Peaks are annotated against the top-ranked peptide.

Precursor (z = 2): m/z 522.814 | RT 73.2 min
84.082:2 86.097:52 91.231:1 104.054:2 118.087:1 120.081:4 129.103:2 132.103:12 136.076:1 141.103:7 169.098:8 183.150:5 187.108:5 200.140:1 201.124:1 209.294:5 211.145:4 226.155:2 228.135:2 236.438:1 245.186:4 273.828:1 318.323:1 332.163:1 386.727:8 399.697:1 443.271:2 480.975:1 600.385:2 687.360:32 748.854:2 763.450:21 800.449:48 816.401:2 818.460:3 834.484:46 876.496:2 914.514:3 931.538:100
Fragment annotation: 86.097 -> Imm-L/I, 132.103 -> y1, 136.076 -> Imm-Y, 141.103 -> int PA-28, 169.098 -> int PA, 183.150 -> a2, 211.145 -> b2, 245.186 -> y2, 332.163 -> int PAY, 600.385 -> y5, 687.360 -> int PAYRAQ, 763.450 -> y6, 800.449 -> b7, 834.484 -> y7, 914.514 -> y8-17, 931.538 -> y8
Match: LPAYRAQLL, probability 99%
PTMs: none; Molecular formula: C49H81N13O12; Backbone bonds with an ion: 6 of 8; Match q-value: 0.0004; From protein: DmX-like protein 1 (DMXL1, Q9Y485); Taxon: Homo sapiens; Observed mass: 1043.613 Da

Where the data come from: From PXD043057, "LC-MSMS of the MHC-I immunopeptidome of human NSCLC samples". The sample derives from Homo sapiens. Recorded for this sample: material: lung tumor tissue; clinical group: non-small cell lung carcinoma; extract: MHC class I immunoprecipitation (W6/32), eluted peptides. Protease digestion: not performed. Instrument = orbitrap.